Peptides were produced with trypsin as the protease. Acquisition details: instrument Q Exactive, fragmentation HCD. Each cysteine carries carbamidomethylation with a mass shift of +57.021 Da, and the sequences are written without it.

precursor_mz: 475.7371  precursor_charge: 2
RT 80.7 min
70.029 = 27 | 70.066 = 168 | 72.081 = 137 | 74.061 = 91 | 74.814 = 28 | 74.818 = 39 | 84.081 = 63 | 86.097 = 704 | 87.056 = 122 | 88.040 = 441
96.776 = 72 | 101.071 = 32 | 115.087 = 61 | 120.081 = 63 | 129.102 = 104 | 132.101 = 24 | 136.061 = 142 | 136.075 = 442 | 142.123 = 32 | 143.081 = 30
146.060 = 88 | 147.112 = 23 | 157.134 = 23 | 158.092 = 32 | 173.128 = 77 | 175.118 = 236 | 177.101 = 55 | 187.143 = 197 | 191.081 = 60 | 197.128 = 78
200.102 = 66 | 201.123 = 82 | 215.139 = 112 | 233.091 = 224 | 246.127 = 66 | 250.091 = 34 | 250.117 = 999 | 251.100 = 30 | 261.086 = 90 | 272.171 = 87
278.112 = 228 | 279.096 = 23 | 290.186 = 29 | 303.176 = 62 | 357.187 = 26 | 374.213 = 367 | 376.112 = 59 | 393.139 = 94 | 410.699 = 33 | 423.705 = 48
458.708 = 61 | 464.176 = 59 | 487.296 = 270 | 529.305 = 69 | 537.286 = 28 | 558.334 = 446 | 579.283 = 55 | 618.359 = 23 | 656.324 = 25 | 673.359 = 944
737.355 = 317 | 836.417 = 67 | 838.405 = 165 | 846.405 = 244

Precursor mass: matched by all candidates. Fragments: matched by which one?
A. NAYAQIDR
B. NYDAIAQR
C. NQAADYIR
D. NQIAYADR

B, sequence NYDAIAQR.

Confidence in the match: 0.99
Peak assignments: {"immonium L/I": 86.097, "a1": 87.056, "immonium D": 88.040, "immonium Q": 101.071, "immonium Y": 136.075, "y1-NH3": 158.092, "y1": 175.118, "internal AQ": 200.102, "a2": 250.117, "internal YD-CO": 251.100, "b2-NH3": 261.086, "b2": 278.112, "internal YD": 279.096, "y2": 303.176, "y3-NH3": 357.187, "y3": 374.213, "b3-NH3": 376.112, "b3": 393.139, "b4": 464.176, "y4": 487.296, "y5": 558.334, "y6": 673.359, "y7": 836.417}